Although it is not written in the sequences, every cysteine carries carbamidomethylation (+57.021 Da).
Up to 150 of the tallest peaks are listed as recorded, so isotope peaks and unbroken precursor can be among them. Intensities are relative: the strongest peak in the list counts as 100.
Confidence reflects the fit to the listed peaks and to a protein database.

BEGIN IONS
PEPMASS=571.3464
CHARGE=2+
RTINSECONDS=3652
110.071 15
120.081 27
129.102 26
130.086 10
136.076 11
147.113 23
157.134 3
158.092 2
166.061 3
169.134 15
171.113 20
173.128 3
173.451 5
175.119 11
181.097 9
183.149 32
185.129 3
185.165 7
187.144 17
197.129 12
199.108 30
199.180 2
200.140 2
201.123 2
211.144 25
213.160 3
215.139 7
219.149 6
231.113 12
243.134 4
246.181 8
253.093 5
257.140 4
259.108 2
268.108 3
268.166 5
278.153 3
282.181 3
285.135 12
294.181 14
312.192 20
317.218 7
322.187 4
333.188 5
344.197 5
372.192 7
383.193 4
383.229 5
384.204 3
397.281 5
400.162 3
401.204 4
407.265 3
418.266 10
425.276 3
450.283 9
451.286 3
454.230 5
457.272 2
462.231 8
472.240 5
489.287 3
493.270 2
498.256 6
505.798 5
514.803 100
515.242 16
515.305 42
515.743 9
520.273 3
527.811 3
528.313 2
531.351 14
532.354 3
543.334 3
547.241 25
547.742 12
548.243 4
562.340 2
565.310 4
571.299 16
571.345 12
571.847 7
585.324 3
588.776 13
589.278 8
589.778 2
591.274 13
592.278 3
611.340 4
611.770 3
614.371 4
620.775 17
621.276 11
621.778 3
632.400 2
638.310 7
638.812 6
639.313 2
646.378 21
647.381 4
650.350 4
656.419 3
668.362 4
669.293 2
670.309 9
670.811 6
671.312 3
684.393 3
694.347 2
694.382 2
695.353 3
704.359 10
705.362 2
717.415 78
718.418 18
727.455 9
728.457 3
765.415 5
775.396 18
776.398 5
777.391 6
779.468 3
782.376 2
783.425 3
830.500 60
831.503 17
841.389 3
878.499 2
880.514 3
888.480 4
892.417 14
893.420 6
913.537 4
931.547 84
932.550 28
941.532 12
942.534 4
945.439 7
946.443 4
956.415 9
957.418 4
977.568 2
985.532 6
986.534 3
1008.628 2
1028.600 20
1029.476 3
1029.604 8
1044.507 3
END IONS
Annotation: 514.803 y10++ | 931.547 y9 | 717.415 y7 | 830.500 y8 | 515.305 y10++ isotope | 183.149 a2 | 199.108 internal-PT | 932.550 y9 isotope | 129.102 y1-H2O | 211.144 b2 | 147.113 y1 | 646.378 y6 | 171.113 internal-AV | 1028.600 y10 | 312.192 b3 | 718.418 y7 isotope | 187.144 internal-TI-CO | 831.503 y8 isotope | 531.351 y5 | 294.181 b3-H2O | 197.129 internal-TI-H2O | 571.345 prec++ | 418.266 y4 | 130.086 y1-NH3 | 181.097 internal-PT-H2O | 1029.604 y10 isotope | 246.181 y2 | 571.847 prec++ isotope | 215.139 internal-TI | 317.218 y3 | 498.256 internal-PTIAD | 383.229 internal-PTIA | 505.798 y10-H2O++ | 397.281 a4 | 647.381 y6 isotope | 913.537 y9-H2O | 611.340 b6 | 401.204 internal-TIAD | 157.134 internal-IA-CO | 185.129 internal-IA | 407.265 b4-H2O | 425.276 b4 | 532.354 y5 isotope | 878.499 b9-H2O | 562.340 prec-H2O++ | 977.568 b10-H2O | 457.272 y9-H2O++
Sequence: LPTIADLTAVK (almost certain, 99%)
Mods: none; Chemical formula: C52H92N12O16; Calculated monoisotopic mass: 1140.6754 Da; Mass error: +2.5 ppm; Intensity explained: 57%; From protein: NH(3)-dependent NAD(+) synthetase (nadE, A0AA86AMJ9); Neutral mass: 1140.678 Da

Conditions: The study's record names Sulfurospirillum multivorans and Sulfurospirillum cavolei NBRC 109482. Recorded for this sample: material: cells; extract: crude extract, short SDS gel cleanup. For digestion, trypsin was used. Precursors were fragmented using HCD; instrument: Orbitrap Fusion.